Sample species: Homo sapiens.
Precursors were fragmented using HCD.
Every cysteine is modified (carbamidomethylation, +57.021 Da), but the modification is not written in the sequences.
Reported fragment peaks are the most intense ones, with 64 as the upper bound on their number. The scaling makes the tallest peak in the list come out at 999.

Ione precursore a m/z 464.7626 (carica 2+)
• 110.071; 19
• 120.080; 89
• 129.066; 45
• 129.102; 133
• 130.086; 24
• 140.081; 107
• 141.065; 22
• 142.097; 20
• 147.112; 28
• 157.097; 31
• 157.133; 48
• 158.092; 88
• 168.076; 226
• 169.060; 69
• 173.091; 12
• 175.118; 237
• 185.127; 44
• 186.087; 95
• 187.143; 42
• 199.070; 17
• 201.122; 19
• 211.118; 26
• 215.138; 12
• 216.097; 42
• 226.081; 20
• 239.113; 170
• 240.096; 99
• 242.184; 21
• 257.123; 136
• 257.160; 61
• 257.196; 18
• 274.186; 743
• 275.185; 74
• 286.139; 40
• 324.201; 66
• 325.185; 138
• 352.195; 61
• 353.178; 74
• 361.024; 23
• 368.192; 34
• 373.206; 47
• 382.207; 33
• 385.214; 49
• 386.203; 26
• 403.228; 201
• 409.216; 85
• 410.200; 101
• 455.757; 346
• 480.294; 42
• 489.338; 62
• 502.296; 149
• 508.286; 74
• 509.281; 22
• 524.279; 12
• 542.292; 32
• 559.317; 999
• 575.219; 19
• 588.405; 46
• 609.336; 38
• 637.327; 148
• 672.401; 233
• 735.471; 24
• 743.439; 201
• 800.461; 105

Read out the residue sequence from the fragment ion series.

The 2+ precursor ion, m/z 464.7626, has neutral mass 927.511 Da.

y series | from C-terminus | start H2O + H+ (19.018):
y1 175.118: +156.100 = R
y2 274.186: +99.068 = V
y3 403.228: +129.042 = E
y4 502.296: +99.068 = V
y5 559.317: +57.021 = G
y6 672.401: +113.084 = L/I
y7 743.439: +71.038 = A
y8 800.461: +57.022 = G
Gap from the last y ion to MH+: 128.06 = Q

b ions: N-terminus first, starting mass one proton (1.007):
b2 186.087: +185.080 = a gap that could be A + N, or G + Q
b3 257.123: +71.036 = A

Peptide match QGALGVEVR; calc. mass 927.514 Da. The mass differences alone cannot distinguish L from I.

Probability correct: 99%
Marked peaks: 129.066 GA internal, 129.102 GV-CO internal, 157.097 GV internal, 157.133 AL-CO internal, 158.092 a2, 168.076 b2-H2O, 169.060 b2-NH3, 175.118 y1, 185.127 AL internal, 186.087 b2, 239.113 b3-H2O, 240.096 b3-NH3, 257.123 b3, 257.160 y2-NH3, 274.186 y2, 286.139 GVE internal, 352.195 b4-H2O, 353.178 b4-NH3, 385.214 y3-H2O, 386.203 y3-NH3, 403.228 y3, 409.216 b5-H2O, 410.200 b5-NH3, 455.757 precursor-H2O++, 502.296 y4, 508.286 b6-H2O, 542.292 y5-NH3, 559.317 y5, 637.327 b7-H2O, 672.401 y6, 743.439 y7, 800.461 y8